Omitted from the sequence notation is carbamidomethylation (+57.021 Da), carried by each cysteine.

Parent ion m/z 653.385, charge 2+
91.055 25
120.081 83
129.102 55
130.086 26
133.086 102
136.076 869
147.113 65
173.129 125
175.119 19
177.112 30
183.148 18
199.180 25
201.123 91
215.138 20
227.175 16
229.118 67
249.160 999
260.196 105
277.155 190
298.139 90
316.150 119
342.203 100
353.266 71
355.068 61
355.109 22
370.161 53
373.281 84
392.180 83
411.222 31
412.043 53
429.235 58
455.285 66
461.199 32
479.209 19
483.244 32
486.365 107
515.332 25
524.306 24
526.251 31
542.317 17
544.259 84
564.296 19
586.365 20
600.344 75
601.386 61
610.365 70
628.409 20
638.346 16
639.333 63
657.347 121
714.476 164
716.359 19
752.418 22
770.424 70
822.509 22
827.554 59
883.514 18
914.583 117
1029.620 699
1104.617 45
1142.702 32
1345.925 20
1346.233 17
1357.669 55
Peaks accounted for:
* 147.113 = y1
* 260.196 = y2
* 373.281 = y3
* 486.365 = y4
* 601.386 = y5
* 714.476 = y6
* 827.554 = y7
* 914.583 = y8
* 1029.620 = y9
* 1142.702 = y10
* 277.155 = b2
* 392.180 = b3
* 479.209 = b4
* 129.102 = y1-H2O
* 130.086 = y1-NH3
* 461.199 = b4-H2O
* 249.160 = a2
* 173.129 = internal SI-CO
* 199.180 = internal IL-CO
* 201.123 = internal SI
* 227.175 = internal IL
* 229.118 = internal ID
* 298.139 = internal IDS-H2O
* 316.150 = internal IDS
* 342.203 = internal ILD
* 429.235 = internal IDSI
* 455.285 = internal ILDL
* 136.076 = imm. Y
Proposed sequence: YIDSILDLLLK, 0.99
Modifications: none; Calculated monoisotopic mass: 1304.7592 Da; Intensity explained: 75%; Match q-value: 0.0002; Protein: NAD-specific glutamate dehydrogenase (SMACR_01896, A0A8S8ZTD9); Location: 656-666; Measured neutral mass: 1304.755 Da

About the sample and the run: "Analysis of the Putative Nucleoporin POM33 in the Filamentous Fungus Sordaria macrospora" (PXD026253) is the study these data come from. In terms of species, the sample is from Sordaria macrospora. Sample conditions: material: mycelium; medium: biomalt maize medium (BMM), liquid; time: 3 days growth; extract: anti-TagRFP-T pulldown, in-gel tryptic digest. Protease: trypsin. Instrument = Q Exactive HF. Peaks come from MaxQuant's processed lists, in which most multiply charged fragments are given as 1+.